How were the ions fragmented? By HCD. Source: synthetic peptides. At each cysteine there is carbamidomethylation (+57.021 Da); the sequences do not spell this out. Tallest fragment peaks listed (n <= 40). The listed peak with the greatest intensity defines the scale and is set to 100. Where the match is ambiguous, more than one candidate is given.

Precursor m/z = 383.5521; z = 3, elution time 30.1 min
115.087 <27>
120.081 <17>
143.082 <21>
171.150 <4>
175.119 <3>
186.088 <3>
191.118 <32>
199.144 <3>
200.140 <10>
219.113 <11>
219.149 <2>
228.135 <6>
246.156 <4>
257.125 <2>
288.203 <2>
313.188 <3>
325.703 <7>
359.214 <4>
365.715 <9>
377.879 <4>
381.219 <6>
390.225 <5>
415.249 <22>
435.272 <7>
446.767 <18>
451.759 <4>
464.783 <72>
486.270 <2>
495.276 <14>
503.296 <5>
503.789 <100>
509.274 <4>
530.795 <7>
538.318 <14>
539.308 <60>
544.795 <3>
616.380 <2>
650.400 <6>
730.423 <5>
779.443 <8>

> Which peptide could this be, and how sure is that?
AANLESKFLR (0.99)

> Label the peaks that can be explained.
| m/z | ion |
|---|---|
| 503.789 | y8++ |
| 539.308 | y9++ |
| 115.087 | a2+ |
| 143.082 | b2+ |
| 446.767 | y7++ |
| 120.081 | F immonium |
| 495.276 | y8-NH3++ |
| 200.140 | internal NL-CO |
| 779.443 | y6+ |
| 530.795 | y9-NH3++ |
| 435.272 | y3+ |
| 325.703 | y5++ |
| 650.400 | y5+ |
| 228.135 | internal NL |
| 381.219 | y6-H2O++ |
| 390.225 | y6++ |
| 377.879 | parent-NH3+++ |
| 175.119 | y1+ |
| 186.088 | internal AN |
| 257.125 | b3+ |
| 288.203 | y2+ |

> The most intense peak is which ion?
The ion y8++ gives the peak at m/z 503.789; it corresponds to the last 8 residues (NLESKFLR), charge 2+.

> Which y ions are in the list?
y1, y2, y3, y5, y6, y7, y8 and y9.

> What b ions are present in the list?
b2 and b3.